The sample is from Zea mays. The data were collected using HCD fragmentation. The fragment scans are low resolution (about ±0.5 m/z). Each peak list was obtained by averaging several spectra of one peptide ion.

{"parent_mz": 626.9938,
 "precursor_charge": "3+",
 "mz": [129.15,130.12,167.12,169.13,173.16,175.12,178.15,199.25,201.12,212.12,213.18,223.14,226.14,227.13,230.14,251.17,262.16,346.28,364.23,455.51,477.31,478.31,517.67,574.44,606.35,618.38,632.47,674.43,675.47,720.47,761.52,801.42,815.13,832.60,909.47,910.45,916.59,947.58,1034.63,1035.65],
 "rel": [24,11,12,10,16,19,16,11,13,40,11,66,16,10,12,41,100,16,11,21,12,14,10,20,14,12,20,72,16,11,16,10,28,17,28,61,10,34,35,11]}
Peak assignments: 175.12 -> y1 +R, 262.16 -> y2 +S, 478.31 -> y4 +TN(deam), 674.43 -> y6 +PV, 916.59 -> y8 +NK, 815.13 -> y14^2, 251.17 -> b2 +HI, 364.23 -> b3 +I, 477.31 -> b4 +L, 606.35 -> b5 +E, 720.47 -> b6 +N, 346.28 -> b3-H2O, 223.14 -> a2, 675.47 -> y6 isotope
Shortlist:
1) HIILENNENKPVTN(deam)SR, probability 99%
Modified residues: deamidation on N14 | Elemental formula: C79H131N25O28 | Theoretical neutral mass: 1877.9595 Da | Intensity explained: 46% | Backbone bonds with an ion: 10 of 15 | Residues the ladder does not order: H1-I2, N7-E8, N9-K10, P11-V12, T13-N14